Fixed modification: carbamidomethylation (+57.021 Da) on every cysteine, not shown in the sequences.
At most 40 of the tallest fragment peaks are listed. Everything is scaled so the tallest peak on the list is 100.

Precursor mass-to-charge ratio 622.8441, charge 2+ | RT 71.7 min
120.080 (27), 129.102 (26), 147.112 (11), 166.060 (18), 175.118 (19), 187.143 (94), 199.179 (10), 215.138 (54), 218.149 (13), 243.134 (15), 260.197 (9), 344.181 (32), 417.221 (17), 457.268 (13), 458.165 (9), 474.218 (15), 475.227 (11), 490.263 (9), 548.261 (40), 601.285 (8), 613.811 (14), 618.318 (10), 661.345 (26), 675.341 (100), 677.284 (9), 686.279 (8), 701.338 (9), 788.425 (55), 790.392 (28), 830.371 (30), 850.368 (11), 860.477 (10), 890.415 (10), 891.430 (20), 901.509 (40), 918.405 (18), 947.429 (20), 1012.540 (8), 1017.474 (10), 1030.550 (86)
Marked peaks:
| m/z | ion |
|---|---|
| 175.12 | y1 |
| 490.26 | y4 |
| 618.32 | y5 |
| 675.34 | y6 |
| 788.43 | y7 |
| 901.51 | y8 |
| 1030.55 | y9 |
| 215.14 | b2 |
| 344.18 | b3 |
| 457.27 | b4 |
| 1012.54 | y9-18 |
| 187.14 | a2 |
| 243.13 | int(IE) |
Match: TIELLGQEVSR
Reliability: confident
Other possibilities: none
Calculated monoisotopic mass: 1243.6772 Da | Precursor mass error: -2.9 ppm | Intensity explained: 55% | Bond coverage: 7 of 10 | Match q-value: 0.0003 | Species: Homo sapiens | Precursor neutral mass: 1243.674 Da | Residues whose order the peaks leave open: T1-I2, E8-S10
Probable second peptide in the scan: KCVSPEEFTEIMNQR (3+, m/z 623.29): y3 417.22, y4 548.26, y5 661.35, y6 790.39, b7 830.37, y7 891.43

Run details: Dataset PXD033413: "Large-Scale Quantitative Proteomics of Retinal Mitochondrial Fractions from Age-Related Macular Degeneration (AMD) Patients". Biological source: Homo sapiens. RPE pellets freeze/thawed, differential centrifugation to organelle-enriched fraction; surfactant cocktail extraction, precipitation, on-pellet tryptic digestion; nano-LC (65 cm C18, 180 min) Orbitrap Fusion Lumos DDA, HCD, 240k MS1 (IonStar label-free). Experimental condition: material: retinal pigment epithelium, organelle-enriched fraction; clinical group: early AMD (Minnesota Grading System stage 2). Digested with trypsin. The instrument in this experiment was Orbitrap Fusion Lumos.